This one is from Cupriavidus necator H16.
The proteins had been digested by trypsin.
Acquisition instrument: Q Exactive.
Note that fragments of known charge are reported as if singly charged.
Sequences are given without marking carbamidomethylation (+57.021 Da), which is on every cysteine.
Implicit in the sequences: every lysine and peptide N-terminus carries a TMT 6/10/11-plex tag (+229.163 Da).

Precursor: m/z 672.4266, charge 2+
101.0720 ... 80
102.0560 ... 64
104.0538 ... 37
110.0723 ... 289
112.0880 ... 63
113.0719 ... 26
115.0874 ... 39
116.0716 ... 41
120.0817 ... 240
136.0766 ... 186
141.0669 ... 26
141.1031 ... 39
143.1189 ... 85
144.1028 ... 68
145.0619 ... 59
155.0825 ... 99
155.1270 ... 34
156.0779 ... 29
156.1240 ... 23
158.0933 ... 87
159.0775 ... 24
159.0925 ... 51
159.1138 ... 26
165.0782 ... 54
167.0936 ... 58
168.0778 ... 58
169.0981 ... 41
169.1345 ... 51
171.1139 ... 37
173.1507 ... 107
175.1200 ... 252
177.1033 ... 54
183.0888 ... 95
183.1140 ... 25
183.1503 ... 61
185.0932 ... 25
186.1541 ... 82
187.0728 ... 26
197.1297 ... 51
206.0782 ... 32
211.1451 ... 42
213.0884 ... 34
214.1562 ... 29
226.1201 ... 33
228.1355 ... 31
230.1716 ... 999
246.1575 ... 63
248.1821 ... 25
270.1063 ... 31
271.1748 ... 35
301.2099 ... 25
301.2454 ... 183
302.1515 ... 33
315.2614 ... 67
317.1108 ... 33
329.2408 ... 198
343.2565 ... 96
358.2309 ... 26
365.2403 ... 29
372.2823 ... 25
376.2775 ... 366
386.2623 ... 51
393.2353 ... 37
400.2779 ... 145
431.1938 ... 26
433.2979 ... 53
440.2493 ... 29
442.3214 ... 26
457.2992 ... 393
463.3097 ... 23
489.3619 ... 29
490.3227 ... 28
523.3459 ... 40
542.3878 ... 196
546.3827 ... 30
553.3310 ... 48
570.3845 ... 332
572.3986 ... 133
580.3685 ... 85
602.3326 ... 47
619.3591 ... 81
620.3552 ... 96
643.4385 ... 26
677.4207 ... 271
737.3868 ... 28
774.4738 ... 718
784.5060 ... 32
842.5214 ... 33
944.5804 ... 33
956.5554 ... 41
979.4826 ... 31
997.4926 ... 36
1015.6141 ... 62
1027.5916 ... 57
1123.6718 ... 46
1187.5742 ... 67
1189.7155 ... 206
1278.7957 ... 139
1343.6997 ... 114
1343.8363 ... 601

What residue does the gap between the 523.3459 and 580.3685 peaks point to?
The interval measures 57.0226 and matches glycine (G), residue mass 57.0215.

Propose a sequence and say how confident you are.
VAGLPPGFK - near certain

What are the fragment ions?
376.28: y1+
523.35: y2+
580.37: y3+
677.42: y4+
774.47: y5+
944.58: y7+
1015.61: y8+
329.24: b1+
400.28: b2+
457.30: b3+
570.38: b4+
301.25: a1+
372.28: a2+
542.39: a4+
302.15: internal PGF
120.08: imm. F
230.17: whole tag

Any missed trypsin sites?
No.

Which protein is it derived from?
GMP synthase [glutamine-hydrolyzing] (guaA, Q0KA43), residues 142 to 150.

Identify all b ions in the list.
b1, b2, b3 and b4.

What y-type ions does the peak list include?
y1, y2, y3, y4, y5, y7 and y8.